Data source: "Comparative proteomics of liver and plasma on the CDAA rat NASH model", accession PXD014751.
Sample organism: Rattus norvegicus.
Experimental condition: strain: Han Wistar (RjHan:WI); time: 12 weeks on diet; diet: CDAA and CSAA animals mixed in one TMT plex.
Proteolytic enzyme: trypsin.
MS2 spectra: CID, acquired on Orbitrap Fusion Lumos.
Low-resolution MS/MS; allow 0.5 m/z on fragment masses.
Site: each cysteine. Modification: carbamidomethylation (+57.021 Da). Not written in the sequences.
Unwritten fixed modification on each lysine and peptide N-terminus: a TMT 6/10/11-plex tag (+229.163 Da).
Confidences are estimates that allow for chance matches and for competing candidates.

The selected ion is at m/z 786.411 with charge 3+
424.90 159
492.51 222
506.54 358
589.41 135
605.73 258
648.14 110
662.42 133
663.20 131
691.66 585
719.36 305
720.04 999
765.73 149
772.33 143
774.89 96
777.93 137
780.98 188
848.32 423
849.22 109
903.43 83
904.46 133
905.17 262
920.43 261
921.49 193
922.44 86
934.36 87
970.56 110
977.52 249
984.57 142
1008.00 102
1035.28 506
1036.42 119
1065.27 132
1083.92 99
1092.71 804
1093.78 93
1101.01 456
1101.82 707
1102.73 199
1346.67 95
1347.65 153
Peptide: NFKYPTIDQELMEDR
Certainty: very high
PTMs: only the fixed ones; Formula: C99[13C]8H167N23[15N]2O32S; Calculated mass: 2356.2139 Da; Backbone bonds with an ion: 8 of 14; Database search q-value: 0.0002; Protein match: All-trans-retinol dehydrogenase [NAD(+)] ADH4 (Adh4, Q64563); Protein positions: 117-131; Taxon: Rattus norvegicus; Residues the ladder does not order: P5-T6, Q9-L11, M12-R15
Annotation: 424.90 b3(2+), 506.54 b4(2+), 605.73 b6(2+), 719.36 b8(2+), 848.32 b3 or b10(2+), 904.46 b11(2+), 920.43 y7, 921.49 y7 13C, 934.36 y13(2+), 1008.00 y14(2+), 1035.28 y8, 1036.42 y8 13C, 1346.67 y11